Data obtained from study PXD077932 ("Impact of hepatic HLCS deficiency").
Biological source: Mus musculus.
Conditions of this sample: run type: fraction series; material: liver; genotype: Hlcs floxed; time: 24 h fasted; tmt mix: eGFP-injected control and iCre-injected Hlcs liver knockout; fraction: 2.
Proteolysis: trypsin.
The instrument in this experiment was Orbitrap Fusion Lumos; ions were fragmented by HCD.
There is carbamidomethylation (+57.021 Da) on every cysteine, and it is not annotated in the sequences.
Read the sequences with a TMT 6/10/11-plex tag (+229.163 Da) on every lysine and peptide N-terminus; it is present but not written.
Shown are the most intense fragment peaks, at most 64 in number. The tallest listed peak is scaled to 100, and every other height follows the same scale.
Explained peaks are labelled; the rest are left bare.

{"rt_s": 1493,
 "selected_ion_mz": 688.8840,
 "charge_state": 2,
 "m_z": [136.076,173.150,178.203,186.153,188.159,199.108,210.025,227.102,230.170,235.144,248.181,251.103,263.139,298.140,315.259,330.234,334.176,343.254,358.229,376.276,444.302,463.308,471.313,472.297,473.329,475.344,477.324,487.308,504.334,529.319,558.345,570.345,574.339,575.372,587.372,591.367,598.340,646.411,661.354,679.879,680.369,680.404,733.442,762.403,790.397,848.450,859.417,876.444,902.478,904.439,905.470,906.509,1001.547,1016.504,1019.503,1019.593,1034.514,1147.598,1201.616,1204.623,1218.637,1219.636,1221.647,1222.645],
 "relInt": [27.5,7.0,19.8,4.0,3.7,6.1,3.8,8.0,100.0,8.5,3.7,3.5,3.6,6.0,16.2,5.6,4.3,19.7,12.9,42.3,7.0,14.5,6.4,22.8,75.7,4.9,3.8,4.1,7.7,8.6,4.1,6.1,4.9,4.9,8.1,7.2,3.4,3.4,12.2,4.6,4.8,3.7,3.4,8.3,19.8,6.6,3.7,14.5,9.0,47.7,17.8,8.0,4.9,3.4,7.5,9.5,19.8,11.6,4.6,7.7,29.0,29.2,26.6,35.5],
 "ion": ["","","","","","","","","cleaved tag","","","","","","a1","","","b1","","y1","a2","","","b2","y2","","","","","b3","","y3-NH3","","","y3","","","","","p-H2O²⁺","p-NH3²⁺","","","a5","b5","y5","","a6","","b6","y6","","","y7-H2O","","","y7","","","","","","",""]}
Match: LEGCTNPK - confident
Calculated mass: 1375.7535 Da | Backbone bonds with an ion: 6 of 7 | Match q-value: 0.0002 | Source protein: Shootin-1 (Shtn1, Q8K2Q9) | Protein positions: 547-554 | Protein's organism: Mus musculus | Neutral mass: 1375.753 Da